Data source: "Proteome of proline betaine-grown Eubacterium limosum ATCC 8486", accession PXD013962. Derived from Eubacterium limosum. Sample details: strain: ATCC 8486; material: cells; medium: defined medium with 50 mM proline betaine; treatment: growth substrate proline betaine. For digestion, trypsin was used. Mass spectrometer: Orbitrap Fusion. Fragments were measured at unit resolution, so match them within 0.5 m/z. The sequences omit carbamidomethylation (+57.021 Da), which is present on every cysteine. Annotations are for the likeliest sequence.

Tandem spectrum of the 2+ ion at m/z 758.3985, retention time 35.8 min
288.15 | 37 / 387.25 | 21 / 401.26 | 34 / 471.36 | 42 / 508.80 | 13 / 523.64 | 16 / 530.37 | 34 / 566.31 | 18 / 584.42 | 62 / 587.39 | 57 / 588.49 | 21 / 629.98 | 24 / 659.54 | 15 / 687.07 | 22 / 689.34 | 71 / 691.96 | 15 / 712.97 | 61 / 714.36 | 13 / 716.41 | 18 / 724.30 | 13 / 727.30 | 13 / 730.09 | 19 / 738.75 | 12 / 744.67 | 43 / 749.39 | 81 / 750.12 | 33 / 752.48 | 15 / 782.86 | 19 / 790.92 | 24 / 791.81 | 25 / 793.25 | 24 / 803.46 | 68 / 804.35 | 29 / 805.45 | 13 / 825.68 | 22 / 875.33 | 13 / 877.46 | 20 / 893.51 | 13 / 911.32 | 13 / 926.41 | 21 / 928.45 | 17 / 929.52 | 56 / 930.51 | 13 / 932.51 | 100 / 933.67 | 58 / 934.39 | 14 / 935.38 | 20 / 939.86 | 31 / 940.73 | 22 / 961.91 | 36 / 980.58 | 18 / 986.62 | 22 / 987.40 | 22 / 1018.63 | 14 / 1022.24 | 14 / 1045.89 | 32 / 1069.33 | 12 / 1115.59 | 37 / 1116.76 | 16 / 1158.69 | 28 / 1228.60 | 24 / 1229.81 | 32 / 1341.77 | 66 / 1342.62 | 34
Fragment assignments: y2 +LR (288.15) | y3 +L (401.26) | y4 +E (530.37) | y5 +G (587.39) | y6 +E (716.41) | y7 +S (803.46) | y8 +E (932.51) | y10 +LL (1158.69) | b4 (471.36) | b5 +L (584.42) | b8 +ESE (929.52) | b9 +G (986.62) | b10 +E (1115.59) | b11 +L (1228.60) | b12 +L (1341.77) | b5-H2O (566.31) | parent-H2O²⁺ (749.39) | y5 13C (588.49) | y7 13C (804.35) | b8 13C (930.51) | y8 13C (933.67) | b10 13C (1116.76) | b12 13C (1342.62)
Proposed sequence: DLELLESEGELLR [near certain]
Mods: none
Theoretical neutral mass: 1514.7828 Da
Precursor mass error: -0.2 ppm
Share of listed intensity explained: 51%
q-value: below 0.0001
Residues the ladder does not order: D1-E3